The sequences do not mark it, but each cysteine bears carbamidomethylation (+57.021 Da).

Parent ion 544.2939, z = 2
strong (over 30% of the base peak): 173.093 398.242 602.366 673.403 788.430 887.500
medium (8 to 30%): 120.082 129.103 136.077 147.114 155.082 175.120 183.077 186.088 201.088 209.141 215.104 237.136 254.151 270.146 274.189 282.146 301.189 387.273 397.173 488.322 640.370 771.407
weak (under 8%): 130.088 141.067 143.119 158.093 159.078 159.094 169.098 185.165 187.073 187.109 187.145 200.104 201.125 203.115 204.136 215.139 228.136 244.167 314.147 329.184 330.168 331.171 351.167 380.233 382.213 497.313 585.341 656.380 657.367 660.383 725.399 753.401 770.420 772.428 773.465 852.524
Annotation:
mz,ion
175.12,y1 +R
274.19,y2 +V
387.27,y3 +L
488.32,y4 +T
602.37,y5 +N
673.40,y6 +A
788.43,y7 +D
887.50,y8 +V
201.09,b2 +EA
158.09,y1-NH3
585.34,y5-NH3
656.38,y6-NH3
770.42,y7-H2O
771.41,y7-NH3
183.08,b2-H2O
282.15,b3-H2O
397.17,b4-H2O
173.09,a2
159.08,internal DA-CO
186.09,internal AN
187.07,internal DA
187.11,internal VD-CO
187.15,internal TL-CO
215.10,internal VD
215.14,internal TL
329.18,internal NTL
Ranking:
1) EAVDANTLVR (confidence 99%)
Calculated mass: 1086.5669 Da; Mass error: +5.8 ppm; Share of listed intensity explained: 55%; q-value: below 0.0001

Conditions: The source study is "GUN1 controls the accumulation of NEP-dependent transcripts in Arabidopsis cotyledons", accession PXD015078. Species: Arabidopsis thaliana. Sample details: strain: Col-0; genotype: wild type; material: seedlings (cotyledons); treatment: lincomycin; time: 6 days after sowing; extract: soluble protein fraction. Digestion of the proteins employed trypsin. Instrument | Q Exactive.